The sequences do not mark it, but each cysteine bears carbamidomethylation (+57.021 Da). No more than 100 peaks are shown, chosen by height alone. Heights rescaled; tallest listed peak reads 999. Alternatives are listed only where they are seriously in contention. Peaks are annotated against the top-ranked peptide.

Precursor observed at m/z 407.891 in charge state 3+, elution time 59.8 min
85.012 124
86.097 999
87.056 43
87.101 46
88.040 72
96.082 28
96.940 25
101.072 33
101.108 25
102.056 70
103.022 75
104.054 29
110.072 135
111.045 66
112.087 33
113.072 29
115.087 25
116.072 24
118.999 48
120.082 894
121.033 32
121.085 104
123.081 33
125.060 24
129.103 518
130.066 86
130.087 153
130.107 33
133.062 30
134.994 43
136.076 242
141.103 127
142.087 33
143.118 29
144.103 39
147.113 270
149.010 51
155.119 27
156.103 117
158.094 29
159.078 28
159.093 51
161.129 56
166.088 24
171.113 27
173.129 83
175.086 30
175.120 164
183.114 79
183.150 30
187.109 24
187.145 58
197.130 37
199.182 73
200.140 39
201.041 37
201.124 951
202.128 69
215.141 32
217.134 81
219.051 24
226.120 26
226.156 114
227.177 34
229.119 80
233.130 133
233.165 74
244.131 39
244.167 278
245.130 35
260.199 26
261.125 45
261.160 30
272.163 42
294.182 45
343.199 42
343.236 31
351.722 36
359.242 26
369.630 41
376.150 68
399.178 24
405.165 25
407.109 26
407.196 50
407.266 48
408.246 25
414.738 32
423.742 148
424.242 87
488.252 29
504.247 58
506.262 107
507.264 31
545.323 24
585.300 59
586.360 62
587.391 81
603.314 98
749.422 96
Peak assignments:
| m/z | ion |
|---|---|
| 147.11 | y1 |
| 244.17 | y2 |
| 343.24 | y3 |
| 586.36 | y5 |
| 749.42 | y6 |
| 423.74 | y7^2+ |
| 229.12 | b2 |
| 129.10 | y1-H2O |
| 130.09 | y1-NH3 |
| 226.16 | y2-H2O |
| 414.74 | y7-H2O^2+ |
| 88.04 | a1 |
| 201.12 | a2 |
| 197.13 | internal VP |
| 217.13 | internal FP-CO |
| 233.13 | internal PY-CO |
| 233.17 | internal IF-CO |
| 244.13 | internal DK |
| 245.13 | internal FP |
| 261.13 | internal PY |
| 261.16 | internal IF |
| 343.20 | internal DKV |
| 376.15 | internal PYD |
| 407.20 | internal YDK |
| 504.25 | internal PYDK |
| 506.26 | internal YDKV |
| 603.31 | internal PYDKV |
| 86.10 | immonium L/I |
| 101.11 | immonium K |
| 120.08 | immonium F |
| 136.08 | immonium Y |
| 87.10 | immonium L/I M+1 |
| 121.09 | immonium F M+1 |
| 130.11 | y1-H2O M+1 |
| 202.13 | a2 M+1 |
| 424.24 | y7^2+ M+1 |
| 507.26 | internal YDKV M+1 |
Top candidate: DIFPYDKVPK (prob. 0.99)
PTMs: none | Calculated mass: 1220.6441 Da | Backbone bonds with an ion: 7 of 9 | Protein: Citrate (Re)-synthase (cimA, A0A2C9CFY0) | Order not shown by the fragments: D1-I2, D6-K7

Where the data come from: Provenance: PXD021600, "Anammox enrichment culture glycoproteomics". The study's record names Candidatus Kuenenia stuttgartensis and Candidatus Brocadia sapporoensis. Conditions of this sample: material: enrichment culture biomass. Enzyme used for proteolysis: trypsin. How were the spectra acquired? On Q Exactive, using HCD.